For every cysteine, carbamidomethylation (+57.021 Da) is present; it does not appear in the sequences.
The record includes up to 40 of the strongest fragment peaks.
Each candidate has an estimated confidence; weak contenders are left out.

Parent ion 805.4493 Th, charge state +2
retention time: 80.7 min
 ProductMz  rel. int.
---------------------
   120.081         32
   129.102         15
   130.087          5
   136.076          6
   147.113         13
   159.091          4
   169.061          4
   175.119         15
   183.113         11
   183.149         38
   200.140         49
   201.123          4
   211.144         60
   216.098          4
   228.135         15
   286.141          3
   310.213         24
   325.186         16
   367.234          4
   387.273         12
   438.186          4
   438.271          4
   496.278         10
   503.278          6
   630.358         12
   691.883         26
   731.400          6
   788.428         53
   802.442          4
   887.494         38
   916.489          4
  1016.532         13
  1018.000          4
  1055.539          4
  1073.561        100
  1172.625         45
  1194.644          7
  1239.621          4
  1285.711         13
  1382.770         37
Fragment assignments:
175.119	y1
183.149	internal-LP-CO
200.140	a2
211.144	internal-LP
216.098	internal-GTG
228.135	b2
286.141	internal-VGE
310.213	internal-PLV
325.186	b3
367.234	internal-PLVG
387.273	y3
438.271	b4
496.278	internal-PLVGE
630.358	y6
691.883	y14++
731.400	y7
788.428	y8
887.494	y9
1016.532	y10
1055.539	y11-H2O
1073.561	y11
1172.625	y12
1285.711	y13
1382.770	y14
Proposed peptide: NLPLVGEVGTGADLVR (0.99)
Explained intensity: 83%
Taxon: Solanum lycopersicum
Observed mass: 1608.884 Da

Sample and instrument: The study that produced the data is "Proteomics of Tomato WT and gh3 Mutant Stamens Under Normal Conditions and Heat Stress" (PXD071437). Origin (species): Solanum lycopersicum. Sample details: strain: Micro-Tom; material: stamens from 10 mm floral buds. Digestion: trypsin. The mass spectrometer was Q Exactive.